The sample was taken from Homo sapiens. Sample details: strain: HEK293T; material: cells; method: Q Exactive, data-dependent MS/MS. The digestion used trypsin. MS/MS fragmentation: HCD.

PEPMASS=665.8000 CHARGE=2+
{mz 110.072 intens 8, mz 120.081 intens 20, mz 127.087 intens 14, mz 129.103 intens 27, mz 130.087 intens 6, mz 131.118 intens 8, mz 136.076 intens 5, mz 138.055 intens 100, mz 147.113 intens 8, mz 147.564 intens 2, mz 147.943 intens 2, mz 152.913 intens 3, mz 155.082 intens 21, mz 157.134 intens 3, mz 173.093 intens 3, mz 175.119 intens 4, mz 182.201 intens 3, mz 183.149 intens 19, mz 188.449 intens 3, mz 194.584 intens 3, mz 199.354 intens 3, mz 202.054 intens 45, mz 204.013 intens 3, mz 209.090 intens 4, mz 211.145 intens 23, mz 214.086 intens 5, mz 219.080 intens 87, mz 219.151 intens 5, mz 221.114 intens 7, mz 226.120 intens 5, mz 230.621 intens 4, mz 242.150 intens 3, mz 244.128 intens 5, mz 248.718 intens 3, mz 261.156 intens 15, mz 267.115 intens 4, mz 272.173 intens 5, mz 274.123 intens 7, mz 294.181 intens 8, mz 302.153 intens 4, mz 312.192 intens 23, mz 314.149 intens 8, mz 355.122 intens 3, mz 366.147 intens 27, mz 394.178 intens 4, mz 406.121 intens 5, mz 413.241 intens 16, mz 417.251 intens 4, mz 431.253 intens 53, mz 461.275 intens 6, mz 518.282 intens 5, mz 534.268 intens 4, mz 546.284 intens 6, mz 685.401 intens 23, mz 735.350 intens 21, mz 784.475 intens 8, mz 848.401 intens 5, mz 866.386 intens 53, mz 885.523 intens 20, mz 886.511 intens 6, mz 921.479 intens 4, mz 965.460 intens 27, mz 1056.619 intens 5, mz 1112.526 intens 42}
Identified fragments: 147.11 is y1 +K; 261.16 is y2 +N; 461.28 is y4 +SI; 735.35 is y6 +NC[+57.0215]; 866.39 is y7 +M; 965.46 is y8 +V; 1112.53 is y9 +F; 219.08 is b2 +AM[+15.9949]; 366.15 is b3 +F; 129.10 is y1-H2O; 130.09 is y1-NH3; 244.13 is y2-NH3; 302.15 is y5-H2O++; 155.08 is b2-CH4SO; 394.18 is internal-M[+15.9949]FV; 406.12 is internal-MNC[+57.0215]; 120.08 is F immonium
Potential peptides: {"AM[+15.9949]FVMNC[+57.0215]SINK": 0.99}
PTMs: oxidation on M2 and carbamidomethylation on C7 | Molecular formula: C55H91N15O17S3 | Calculated mass: 1329.5880 Da | Error: -1.9 ppm | Backbone bonds with an ion: 7 of 10 | Protein match: E2F-associated phosphoprotein (EAPP, Q56P03) | Taxon: Homo sapiens | Observed mass: 1329.585 Da | Residues whose order the peaks leave open: A1-M2, N6-C7, S8-I9